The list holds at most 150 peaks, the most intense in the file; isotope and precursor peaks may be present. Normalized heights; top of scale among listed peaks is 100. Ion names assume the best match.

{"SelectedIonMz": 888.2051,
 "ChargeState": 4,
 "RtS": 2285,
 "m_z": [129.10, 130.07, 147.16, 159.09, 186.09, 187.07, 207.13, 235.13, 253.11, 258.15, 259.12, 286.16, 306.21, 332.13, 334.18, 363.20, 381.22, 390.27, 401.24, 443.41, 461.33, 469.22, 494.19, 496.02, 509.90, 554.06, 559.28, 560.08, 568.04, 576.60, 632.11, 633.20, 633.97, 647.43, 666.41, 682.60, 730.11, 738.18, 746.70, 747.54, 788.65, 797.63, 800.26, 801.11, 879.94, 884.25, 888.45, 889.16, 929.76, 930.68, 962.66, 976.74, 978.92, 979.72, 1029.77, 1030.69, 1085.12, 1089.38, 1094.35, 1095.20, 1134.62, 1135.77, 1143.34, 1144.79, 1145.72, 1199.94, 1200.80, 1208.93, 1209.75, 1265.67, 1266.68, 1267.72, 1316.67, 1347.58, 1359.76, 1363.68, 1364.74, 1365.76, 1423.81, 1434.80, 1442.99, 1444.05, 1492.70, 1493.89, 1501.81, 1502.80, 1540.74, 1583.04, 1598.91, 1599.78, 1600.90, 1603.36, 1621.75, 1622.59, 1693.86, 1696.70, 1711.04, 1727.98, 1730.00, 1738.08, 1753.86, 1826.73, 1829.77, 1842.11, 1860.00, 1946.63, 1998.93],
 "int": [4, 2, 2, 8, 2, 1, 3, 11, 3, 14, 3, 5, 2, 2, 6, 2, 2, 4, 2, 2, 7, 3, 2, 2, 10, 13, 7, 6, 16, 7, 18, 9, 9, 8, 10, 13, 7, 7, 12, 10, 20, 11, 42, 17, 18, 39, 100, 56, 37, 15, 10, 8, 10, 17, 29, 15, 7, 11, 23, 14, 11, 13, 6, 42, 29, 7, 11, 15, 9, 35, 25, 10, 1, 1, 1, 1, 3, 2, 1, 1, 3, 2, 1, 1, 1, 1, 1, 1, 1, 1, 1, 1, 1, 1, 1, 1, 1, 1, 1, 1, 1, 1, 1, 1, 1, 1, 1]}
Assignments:
| m/z | ion |
|---|---|
| 800.26 | y15(2+) or y22-H2O(3+) |
| 1144.79 | y21(2+) |
| 929.76 | y17(2+) |
| 1265.67 | y12 |
| 1029.77 | y19(2+) |
| 1266.68 | y12 isotope |
| 1094.35 | y20(2+) |
| 632.11 | b11(2+) |
| 568.04 | b10(2+) |
| 1208.93 | y22(2+) |
| 258.15 | a2 |
| 682.60 | b12(2+) |
| 746.70 | b13(2+) or y7 |
| 1134.62 | b10 |
| 797.63 | b14(2+) |
| 666.41 | b5 |
| 978.92 | y18(2+) |
| 976.74 | b17(2+) |
| 647.43 | y6 |
| 159.09 | imm(W) |
| 461.33 | y4 |
| 576.60 | y16(3+) |
| 730.11 | y20(3+) |
| 1143.34 | b20(2+) |
| 286.16 | b2 |
| 390.27 | y3 |
| 129.10 | y1-H2O |
| 1364.74 | y13 |
| 1442.99 | y27(2+) |
| 443.41 | y4-H2O |
| 401.24 | b3 |
| 147.16 | y1 |
| 1365.76 | y13 isotope |
| 1363.68 | b12 |
Possible peptides:
* WVDHKPASNVQTETVMQPHVPHAITVSVANEK [0.99]
Modified residues: none
Formula: C156H245N45O48S
Precursor mass error: +2.2 ppm
Observed mass: 3548.791 Da
Residues the ladder does not order: W1-V2, H4-K5, P6-V10, P18-H19, P21-V26, S27-V28, N30-E31

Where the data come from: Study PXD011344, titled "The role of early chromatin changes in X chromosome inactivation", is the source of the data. The sample derives from Mus musculus. Experimental condition: strain: TX1072 female embryonic stem cell line or derived clone; material: embryonic stem cell nuclear extract; extract: anti-FLAG immunoprecipitation, on-bead digest. Enzyme used for proteolysis: trypsin. Run on Orbitrap Fusion, fragmented with HCD. Low-resolution MS/MS; allow 0.5 m/z on fragment masses.